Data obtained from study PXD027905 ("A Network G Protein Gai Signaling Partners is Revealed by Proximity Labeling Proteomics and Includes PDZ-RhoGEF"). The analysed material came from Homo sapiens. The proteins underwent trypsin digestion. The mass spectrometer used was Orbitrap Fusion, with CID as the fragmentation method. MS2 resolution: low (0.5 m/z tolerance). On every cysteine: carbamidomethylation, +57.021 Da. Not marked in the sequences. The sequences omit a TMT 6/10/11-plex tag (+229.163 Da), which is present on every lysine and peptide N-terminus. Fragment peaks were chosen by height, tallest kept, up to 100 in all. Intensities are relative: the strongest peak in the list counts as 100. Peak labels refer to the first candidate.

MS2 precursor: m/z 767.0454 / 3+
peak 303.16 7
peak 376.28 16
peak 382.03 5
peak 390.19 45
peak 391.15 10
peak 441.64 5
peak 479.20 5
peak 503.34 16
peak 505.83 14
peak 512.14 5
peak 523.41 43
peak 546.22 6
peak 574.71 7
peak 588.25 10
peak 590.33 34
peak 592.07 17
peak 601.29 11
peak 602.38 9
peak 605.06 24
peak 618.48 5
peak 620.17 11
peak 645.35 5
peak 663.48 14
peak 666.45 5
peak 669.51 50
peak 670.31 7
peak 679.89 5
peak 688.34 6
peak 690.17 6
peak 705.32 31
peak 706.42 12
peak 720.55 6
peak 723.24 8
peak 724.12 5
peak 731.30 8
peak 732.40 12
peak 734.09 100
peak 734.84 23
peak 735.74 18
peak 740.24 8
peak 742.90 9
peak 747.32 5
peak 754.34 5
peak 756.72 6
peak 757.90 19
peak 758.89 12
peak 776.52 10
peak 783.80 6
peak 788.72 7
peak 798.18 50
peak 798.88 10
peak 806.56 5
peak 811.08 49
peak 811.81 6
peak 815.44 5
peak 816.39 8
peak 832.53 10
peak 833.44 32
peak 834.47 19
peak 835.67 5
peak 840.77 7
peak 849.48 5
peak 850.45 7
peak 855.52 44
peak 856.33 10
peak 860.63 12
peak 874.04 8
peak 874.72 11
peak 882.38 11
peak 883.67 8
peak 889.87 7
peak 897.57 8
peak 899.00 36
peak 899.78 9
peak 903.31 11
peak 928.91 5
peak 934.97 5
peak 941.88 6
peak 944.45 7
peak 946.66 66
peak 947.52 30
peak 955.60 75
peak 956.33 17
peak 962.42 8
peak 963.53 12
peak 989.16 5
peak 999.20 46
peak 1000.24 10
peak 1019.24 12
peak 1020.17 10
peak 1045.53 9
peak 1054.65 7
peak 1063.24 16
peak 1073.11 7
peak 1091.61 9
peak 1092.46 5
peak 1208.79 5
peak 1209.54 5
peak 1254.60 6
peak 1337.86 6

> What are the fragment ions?
303.16,y2
390.19,y3
391.15,y3 isotope
503.34,y4
523.41,b7²⁺
546.22,y10²⁺
590.33,y5
601.29,b3
605.06,b8²⁺
669.51,b9²⁺
688.34,y6-NH3
705.32,y6
706.42,y6 isotope
734.09,b10²⁺
776.52,y7
798.18,b12²⁺
815.44,y8-H2O
816.39,y8-NH3
833.44,y8
834.47,y8 isotope
855.52,b13²⁺
882.38,b6
899.00,b14²⁺
944.45,y9-H2O
946.66,b15-H2O²⁺
955.60,b15²⁺
962.42,y9
999.20,b16²⁺
1045.53,b7
1063.24,b17²⁺
1091.61,y10
1092.46,y10 isotope
1254.60,y11

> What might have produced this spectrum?
- HSFPALYYEEGADSLSQR: 99%